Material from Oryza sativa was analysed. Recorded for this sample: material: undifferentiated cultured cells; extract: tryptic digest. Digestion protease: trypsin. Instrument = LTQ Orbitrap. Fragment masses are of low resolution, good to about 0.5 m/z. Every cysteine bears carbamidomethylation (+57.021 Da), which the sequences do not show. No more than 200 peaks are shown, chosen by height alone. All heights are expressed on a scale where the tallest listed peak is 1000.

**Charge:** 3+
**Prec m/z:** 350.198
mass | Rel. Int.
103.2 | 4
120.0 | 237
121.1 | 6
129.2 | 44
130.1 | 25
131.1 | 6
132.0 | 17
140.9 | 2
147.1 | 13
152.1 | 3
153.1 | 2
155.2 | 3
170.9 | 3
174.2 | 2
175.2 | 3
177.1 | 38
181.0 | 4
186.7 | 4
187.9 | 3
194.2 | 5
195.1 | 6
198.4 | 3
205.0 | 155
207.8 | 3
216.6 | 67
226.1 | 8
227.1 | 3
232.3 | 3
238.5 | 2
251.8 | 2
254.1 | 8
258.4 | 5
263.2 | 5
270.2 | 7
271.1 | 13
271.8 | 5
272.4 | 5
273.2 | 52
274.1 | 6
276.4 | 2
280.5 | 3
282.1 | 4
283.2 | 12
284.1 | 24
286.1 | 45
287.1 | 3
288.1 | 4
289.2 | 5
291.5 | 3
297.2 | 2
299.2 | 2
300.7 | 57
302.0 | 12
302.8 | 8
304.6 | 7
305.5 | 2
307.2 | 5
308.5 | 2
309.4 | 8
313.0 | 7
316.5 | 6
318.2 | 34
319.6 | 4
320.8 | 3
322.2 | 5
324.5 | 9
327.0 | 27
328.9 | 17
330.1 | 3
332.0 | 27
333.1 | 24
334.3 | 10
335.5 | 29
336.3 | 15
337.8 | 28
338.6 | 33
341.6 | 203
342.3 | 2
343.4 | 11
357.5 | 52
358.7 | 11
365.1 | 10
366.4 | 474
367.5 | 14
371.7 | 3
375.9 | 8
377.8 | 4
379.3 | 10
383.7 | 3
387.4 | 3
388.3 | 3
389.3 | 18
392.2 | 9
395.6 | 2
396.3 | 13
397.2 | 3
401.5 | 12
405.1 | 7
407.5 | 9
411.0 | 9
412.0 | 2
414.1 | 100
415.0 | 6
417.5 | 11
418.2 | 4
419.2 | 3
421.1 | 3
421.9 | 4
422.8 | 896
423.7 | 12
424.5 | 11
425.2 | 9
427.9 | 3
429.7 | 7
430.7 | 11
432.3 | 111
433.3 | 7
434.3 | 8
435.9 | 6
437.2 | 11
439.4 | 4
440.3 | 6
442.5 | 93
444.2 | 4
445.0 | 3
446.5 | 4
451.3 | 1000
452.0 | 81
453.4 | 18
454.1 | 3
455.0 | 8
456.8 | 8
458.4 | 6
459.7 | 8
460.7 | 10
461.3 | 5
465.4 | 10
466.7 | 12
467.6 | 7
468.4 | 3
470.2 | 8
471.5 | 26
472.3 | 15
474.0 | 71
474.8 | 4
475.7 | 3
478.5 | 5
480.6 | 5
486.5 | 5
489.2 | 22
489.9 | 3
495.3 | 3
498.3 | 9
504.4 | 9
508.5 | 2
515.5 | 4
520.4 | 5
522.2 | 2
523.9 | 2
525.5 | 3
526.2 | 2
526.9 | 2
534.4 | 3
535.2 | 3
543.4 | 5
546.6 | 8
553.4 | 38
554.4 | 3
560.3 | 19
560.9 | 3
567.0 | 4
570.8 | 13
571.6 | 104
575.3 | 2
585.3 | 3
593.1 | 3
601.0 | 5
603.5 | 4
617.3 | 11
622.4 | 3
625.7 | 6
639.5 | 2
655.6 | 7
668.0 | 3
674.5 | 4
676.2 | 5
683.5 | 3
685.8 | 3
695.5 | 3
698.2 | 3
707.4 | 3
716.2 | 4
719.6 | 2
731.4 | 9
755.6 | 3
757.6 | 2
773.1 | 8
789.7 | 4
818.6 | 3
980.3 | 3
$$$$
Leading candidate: FGLGNKPTSK - firm
PTMs: none; Formula: C47H77N13O14; Bond coverage: 7 of 9; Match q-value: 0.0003; Neutral mass: 1047.572 Da; Order not fixed by the main ion series: P7-S9
Fragment assignments: 120.0 is immonium F, 129.2 is y1-H2O, 177.1 is a2, 205.0 is b2, 216.6 is y4 2+, 337.8 is y6 2+, 366.4 is y7 2+, 422.8 is y8 2+, 432.3 is y4, 433.3 is y4 13C, 442.5 is y9-H2O 2+ or b9-H2O 2+, 451.3 is y9 2+, 452.0 is b9 2+, 489.2 is b5